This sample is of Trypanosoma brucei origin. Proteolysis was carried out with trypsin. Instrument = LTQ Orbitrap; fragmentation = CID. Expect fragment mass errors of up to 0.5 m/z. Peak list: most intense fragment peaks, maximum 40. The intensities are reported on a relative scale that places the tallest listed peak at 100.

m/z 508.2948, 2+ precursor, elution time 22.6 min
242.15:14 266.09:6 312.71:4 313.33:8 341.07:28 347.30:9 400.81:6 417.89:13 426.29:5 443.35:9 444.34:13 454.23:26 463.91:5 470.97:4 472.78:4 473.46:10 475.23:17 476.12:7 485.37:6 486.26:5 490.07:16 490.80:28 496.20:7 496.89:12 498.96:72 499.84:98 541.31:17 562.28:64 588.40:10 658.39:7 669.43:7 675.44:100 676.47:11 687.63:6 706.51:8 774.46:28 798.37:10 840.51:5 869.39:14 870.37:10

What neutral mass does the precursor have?
First m/z − 1.00728, then × 2: 1014.575 Da.

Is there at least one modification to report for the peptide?
No modification to report.

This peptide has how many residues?
Residues: 10.

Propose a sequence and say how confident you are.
{"GALVISQEAK": "99%"}

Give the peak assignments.
y3 (347.30) | y4 (475.23) | y5 (562.28) | y6 (675.44) | y7 (774.46) | y8²⁺ (444.34) | b3 (242.15) | b4 (341.07) | b5 (454.23) | b6 (541.31) | b7 (669.43) | b8 (798.37) | b9 (869.39) | y6-NH3 (658.39) | a4 (313.33) | a5 (426.29) | prec-H2O²⁺ (498.96) | y4 isotope (476.12) | y6 isotope (676.47) | b9 isotope (870.37)

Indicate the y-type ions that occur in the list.
y3, y4, y5, y6, y7 and y8.

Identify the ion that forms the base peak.
The annotation at m/z 675.44 is y6, which stands for the last 6 residues (ISQEAK), charge 1+.